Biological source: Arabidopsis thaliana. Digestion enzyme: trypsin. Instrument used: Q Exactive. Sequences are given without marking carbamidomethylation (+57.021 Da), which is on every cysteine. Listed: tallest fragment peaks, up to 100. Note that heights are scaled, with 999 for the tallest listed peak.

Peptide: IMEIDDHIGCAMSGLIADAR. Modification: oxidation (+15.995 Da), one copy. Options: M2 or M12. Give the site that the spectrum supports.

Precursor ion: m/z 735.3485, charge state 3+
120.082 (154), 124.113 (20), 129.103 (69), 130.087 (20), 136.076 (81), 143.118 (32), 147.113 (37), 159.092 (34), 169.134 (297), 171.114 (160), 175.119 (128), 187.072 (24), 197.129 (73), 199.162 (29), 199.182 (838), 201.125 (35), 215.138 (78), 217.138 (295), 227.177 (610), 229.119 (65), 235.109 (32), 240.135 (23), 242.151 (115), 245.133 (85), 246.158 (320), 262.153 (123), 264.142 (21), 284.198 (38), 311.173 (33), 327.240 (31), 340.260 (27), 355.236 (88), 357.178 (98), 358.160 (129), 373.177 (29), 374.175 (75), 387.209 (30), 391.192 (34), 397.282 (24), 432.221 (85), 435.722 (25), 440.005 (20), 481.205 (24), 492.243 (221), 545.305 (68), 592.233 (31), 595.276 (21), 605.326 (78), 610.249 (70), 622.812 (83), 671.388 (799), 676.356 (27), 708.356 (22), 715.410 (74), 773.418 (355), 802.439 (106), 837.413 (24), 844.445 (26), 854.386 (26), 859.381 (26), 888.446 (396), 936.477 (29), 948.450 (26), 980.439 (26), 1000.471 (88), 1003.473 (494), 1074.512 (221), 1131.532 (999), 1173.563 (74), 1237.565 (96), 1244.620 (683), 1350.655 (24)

M12 bears the modification, and the peptide is IMEIDDHIGCAM(+15.99)SGLIADAR. Agreement with b2+ at 245.133, b3+ at 374.175 and y12+ at 1237.565 is found for M12 but not for M2.

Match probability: 99%
Annotated peaks: 175.119 -> y1+, 246.158 -> y2+, 432.221 -> y4+, 545.305 -> y5+, 715.410 -> y7+, 802.439 -> y8+, 1237.565 -> y12+, 1350.655 -> y13+, 859.381 -> y16++, 980.439 -> y18++, 245.133 -> b2+, 374.175 -> b3+, 854.386 -> b7+, 1003.473 -> y10-NH3+, 1173.563 -> y12-CH4SO+, 948.450 -> y18-CH4SO++, 217.138 -> a2+